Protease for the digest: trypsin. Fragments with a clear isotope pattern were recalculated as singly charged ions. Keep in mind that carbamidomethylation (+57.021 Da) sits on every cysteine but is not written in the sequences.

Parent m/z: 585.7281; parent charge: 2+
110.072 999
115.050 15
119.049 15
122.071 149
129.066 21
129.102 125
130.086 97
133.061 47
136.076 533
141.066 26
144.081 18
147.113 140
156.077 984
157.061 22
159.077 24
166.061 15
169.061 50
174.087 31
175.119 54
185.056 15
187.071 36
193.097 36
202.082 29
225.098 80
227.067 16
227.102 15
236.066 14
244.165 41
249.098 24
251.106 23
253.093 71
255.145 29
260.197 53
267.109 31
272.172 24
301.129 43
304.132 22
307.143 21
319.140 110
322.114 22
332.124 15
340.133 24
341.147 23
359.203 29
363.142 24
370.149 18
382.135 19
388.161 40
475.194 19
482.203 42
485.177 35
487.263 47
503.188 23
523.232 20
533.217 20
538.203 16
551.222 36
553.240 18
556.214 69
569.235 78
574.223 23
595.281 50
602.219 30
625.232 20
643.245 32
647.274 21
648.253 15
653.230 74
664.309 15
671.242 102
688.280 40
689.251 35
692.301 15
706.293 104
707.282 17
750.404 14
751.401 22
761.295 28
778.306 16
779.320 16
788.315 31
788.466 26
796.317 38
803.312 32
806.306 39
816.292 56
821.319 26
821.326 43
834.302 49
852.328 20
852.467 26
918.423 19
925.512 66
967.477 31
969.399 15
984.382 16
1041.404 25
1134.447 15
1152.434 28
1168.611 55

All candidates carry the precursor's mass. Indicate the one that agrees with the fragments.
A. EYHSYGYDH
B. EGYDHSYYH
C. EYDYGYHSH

EGYDHSYYH, option B.

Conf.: 99%
Annotation: 156.08 (y1+) | 319.14 (y2+) | 482.20 (y3+) | 569.24 (y4+) | 706.29 (y5+) | 821.32 (y6+) | 984.38 (y7+) | 1041.40 (y8+) | 187.07 (b2+) | 602.22 (b5+) | 689.25 (b6+) | 301.13 (y2-H2O+) | 551.22 (y4-H2O+) | 688.28 (y5-H2O+) | 803.31 (y6-H2O+) | 169.06 (b2-H2O+) | 332.12 (b3-H2O+) | 671.24 (b6-H2O+) | 834.30 (b7-H2O+) | 159.08 (a2+) | 574.22 (a5+) | 225.10 (int HS) | 253.09 (int DH) | 370.15 (int HSY-H2O) | 388.16 (int HSY) | 503.19 (int YDHS) | 110.07 (imm(H)) | 136.08 (imm(Y))